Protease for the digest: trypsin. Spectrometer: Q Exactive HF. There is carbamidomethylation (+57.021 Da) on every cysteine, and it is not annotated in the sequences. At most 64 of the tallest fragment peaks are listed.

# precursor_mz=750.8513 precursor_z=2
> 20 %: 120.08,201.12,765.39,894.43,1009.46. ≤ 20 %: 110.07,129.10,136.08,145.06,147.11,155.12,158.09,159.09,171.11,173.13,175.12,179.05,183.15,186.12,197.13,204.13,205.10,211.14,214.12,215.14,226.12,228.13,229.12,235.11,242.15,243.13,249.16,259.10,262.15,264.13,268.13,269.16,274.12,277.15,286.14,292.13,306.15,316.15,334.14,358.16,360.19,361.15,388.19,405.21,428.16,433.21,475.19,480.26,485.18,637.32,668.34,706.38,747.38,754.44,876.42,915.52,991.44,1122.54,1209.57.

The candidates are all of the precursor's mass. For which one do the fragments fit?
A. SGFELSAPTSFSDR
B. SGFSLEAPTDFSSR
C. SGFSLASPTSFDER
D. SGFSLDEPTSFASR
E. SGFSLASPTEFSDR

D. Totals of matched b and y ions: 4 for A, 7 for B, 7 for C, 11 for D and 7 for E.

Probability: 99%
Peaks accounted for:
ion	m/z
Imm-F	120.08
b2	145.06
y1-NH3	158.09
SL-CO internal	173.13
y1	175.12
SL internal	201.12
GF internal	205.10
LD internal	229.12
FS internal	235.11
y2	262.15
a3	264.13
PTS-H2O internal	268.13
b3-H2O	274.12
PTS internal	286.14
b3	292.13
SFA internal	306.15
SLD internal	316.15
LDE internal	358.16
b4-H2O	361.15
GFSL internal	405.21
PTSF internal	433.21
y4	480.26
y6	668.34
y7-H2O	747.38
y7	765.39
y8-H2O	876.42
y8	894.43
y9-H2O	991.44
y9	1009.46
y10	1122.54
y11	1209.57